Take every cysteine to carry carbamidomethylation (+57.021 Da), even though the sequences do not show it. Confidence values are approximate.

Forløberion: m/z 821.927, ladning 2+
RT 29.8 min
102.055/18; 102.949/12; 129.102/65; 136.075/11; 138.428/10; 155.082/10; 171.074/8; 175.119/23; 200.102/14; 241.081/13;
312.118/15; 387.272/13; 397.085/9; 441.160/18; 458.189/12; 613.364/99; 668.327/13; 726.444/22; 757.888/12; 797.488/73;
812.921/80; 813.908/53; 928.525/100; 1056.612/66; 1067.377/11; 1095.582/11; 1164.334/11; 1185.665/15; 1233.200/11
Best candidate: QAEEEKMALPELVR (confident, 99%)
Modified residues: none
Molecular formula: C70H119N19O24S
Theoretical neutral mass: 1641.8396 Da
Share of listed intensity explained: 70%
Bond coverage: 10 of 13
From protein: Ubiquitin carboxyl-terminal hydrolase 5 (USP5, P45974)
Location: 511-524
Measured neutral mass: 1641.839 Da
Residues the ladder does not order: P10-E11, L12-V13
Fragment annotation: {"Imm-E": 102.055, "y1": 175.119, "b2": 200.102, "b3-NH3": 312.118, "y3": 387.272, "b4-NH3": 441.160, "b4": 458.189, "y5": 613.364, "y6": 726.444, "y13^2": 757.888, "y7": 797.488, "prec-H2O^2": 812.921, "y8": 928.525, "y9": 1056.612, "y10": 1185.665}

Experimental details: Sample from Homo sapiens. Sample details: material: ejaculated spermatozoa. The proteins underwent trypsin digestion. Peptides were fragmented with HCD.